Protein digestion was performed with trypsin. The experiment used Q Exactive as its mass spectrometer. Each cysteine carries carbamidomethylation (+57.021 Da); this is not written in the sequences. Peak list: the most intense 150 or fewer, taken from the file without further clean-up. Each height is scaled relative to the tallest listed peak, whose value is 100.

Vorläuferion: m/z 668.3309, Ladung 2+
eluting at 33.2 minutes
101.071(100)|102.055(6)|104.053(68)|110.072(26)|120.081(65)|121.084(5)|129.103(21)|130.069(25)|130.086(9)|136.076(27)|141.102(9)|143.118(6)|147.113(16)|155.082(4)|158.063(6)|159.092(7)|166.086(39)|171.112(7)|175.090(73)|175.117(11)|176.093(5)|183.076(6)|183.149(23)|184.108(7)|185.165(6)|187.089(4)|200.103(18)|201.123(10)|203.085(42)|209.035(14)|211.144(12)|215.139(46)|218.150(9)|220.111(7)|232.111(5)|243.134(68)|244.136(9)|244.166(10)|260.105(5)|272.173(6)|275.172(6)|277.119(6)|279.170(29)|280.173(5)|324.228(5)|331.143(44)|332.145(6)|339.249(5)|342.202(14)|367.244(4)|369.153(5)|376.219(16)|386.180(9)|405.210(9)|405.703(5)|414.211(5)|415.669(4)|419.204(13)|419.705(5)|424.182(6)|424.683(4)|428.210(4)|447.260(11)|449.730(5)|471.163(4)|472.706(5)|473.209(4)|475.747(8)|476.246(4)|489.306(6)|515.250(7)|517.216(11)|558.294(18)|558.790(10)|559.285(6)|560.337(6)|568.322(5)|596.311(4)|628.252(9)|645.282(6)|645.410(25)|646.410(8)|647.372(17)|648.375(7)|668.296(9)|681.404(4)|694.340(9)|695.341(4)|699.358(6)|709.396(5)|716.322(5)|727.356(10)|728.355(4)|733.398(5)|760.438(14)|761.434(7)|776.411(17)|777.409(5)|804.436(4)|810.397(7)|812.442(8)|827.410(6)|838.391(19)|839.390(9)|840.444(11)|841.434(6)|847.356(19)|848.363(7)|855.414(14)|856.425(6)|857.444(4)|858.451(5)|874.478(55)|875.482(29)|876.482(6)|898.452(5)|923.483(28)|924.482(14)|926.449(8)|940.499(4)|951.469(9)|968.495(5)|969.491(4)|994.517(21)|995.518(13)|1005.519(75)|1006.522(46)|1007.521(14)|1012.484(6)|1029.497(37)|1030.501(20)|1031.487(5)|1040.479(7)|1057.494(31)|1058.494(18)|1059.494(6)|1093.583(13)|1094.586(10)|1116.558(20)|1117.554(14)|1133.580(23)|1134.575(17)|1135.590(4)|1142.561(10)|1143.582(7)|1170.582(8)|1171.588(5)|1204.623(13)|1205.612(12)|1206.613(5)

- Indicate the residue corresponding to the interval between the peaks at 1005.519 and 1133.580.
  That is a gap of 128.061, so it matches glutamine (Q) (residue mass 128.059).

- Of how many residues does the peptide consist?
  It has 11 residues.

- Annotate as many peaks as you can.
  {"166.086": "y1+", "279.170": "y2+", "489.306": "y4+", "645.410": "y5+", "760.438": "y6+", "874.478": "y7+", "1005.519": "y8+", "1133.580": "y9+", "1204.623": "y10+", "203.085": "b2+", "331.143": "b3+", "847.356": "b7+", "424.182": "b7++", "472.706": "b8++", "1057.494": "b9+", "1170.582": "b10+", "857.444": "y7-NH3+", "1116.558": "y9-NH3+", "415.669": "b7-NH3++", "175.090": "a2+", "1029.497": "a9+", "183.149": "int(PI-CO)", "200.103": "int(AQ)", "211.144": "int(PI)", "232.111": "int(QM-CO)", "260.105": "int(QM)", "324.228": "int(PII)", "367.244": "int(RPI)", "386.180": "int(NDR)", "517.216": "int(MNDR)", "101.071": "immonium Q", "104.053": "immonium M", "120.081": "immonium F", "121.084": "immonium F iso1", "176.093": "a2+ iso1", "280.173": "y2+ iso1", "332.145": "b3+ iso1", "424.683": "b7++ iso1", "473.209": "b8++ iso1", "646.410": "y5+ iso1", "848.363": "b7+ iso1", "875.482": "y7+ iso1", "876.482": "y7+ iso2", "1006.522": "y8+ iso1", "1007.521": "y8+ iso2", "1030.501": "a9+ iso1", "1058.494": "b9+ iso1", "1059.494": "b9+ iso2", "1117.554": "y9-NH3+ iso1", "1134.575": "y9+ iso1", "1171.588": "b10+ iso1"}

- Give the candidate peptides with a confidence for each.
  MAQMNDRPIIF [firm, 99%]

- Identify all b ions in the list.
  b2, b3, b7, b8, b9 and b10.

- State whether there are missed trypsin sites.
  No missed sites.